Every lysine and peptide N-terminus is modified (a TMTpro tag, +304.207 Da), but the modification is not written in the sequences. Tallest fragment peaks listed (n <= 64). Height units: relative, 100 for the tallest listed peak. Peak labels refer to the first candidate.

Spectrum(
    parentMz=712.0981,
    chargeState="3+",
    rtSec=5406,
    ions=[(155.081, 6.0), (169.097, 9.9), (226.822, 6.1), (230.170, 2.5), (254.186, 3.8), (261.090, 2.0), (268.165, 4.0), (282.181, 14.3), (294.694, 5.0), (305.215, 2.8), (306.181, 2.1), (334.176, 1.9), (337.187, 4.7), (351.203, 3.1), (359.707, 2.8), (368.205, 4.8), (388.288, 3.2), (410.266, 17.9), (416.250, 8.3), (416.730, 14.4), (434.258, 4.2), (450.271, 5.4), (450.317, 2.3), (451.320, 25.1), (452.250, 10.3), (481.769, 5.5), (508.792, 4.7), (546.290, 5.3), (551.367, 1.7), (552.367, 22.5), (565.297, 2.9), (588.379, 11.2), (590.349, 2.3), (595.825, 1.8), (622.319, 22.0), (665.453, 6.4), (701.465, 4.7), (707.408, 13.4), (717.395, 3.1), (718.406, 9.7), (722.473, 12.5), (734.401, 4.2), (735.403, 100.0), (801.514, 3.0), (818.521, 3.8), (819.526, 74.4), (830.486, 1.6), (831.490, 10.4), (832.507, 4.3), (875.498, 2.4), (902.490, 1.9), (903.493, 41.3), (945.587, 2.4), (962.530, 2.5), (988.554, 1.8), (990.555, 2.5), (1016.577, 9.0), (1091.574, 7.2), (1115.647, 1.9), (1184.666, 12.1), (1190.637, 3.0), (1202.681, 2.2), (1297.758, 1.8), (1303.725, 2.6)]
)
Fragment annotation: 155.081 [int(PG)]; 169.097 [int(PA)]; 268.165 [int(GIP)]; 282.181 [int(IPA)]; 305.215 [cleaved tag]; 410.266 [y5++]; 434.258 [b1+]; 451.320 [y1+]; 552.367 [y2+]; 565.297 [b2+]; 622.319 [b3+]; 665.453 [y3+]; 707.408 [a4+]; 717.395 [b4-H2O+]; 722.473 [y4+]; 735.403 [b4+]; 801.514 [y5-H2O+]; 819.526 [y5+]; 875.498 [a6+]; 903.493 [b6+]; 1016.577 [b7+]; 1115.647 [b8+]; 1184.666 [b9-H2O+]; 1202.681 [b9+]; 1297.758 [b10-H2O+]
Peptide call: EMGIPAIVSIPGLTK
Confidence: 99%
Other candidates: none found
Mods: only the fixed ones
Formula: C85[13C]14H170N18[15N]4O26S
Monoisotopic mass: 2133.2728 Da
Share of listed intensity explained: 70%
Cleavages seen: 13 of 14
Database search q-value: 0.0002
From protein: Phosphoenolpyruvate synthase (ppsA, Q6MIK2)
Protein positions: 858-872
Protein's organism: Bdellovibrio bacteriovorus
Observed mass: 2133.272 Da
Residues whose order the peaks leave open: P5-A6
Likely also present: VGEQLMEVLMLHK, 3+, precursor 712.41. Ions: 588.379 [y2+]; 590.349 [b3+]; 701.465 [y3+]; 718.406 [b4+]; 831.490 [b5+]; 832.507 [y4+]; 945.587 [y5+]; 962.530 [b6+]; 1091.574 [b7+]; 1190.637 [b8+]; 1303.725 [b9+]

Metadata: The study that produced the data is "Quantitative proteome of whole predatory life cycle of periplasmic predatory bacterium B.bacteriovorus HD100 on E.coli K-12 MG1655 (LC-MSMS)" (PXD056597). This sample is of Bdellovibrio bacteriovorus HD100 origin. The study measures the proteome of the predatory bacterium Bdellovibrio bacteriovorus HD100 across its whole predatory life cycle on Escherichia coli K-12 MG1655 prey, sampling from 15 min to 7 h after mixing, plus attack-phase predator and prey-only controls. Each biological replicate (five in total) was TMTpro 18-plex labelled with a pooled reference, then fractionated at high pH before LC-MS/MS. Recorded for this sample: strain: HD100 and K-12 MG1655; material: cell pellet; genotype: wild type; medium: Ca/HEPES buffer. The proteins underwent trypsin digestion. MS/MS acquired on Orbitrap Fusion Lumos.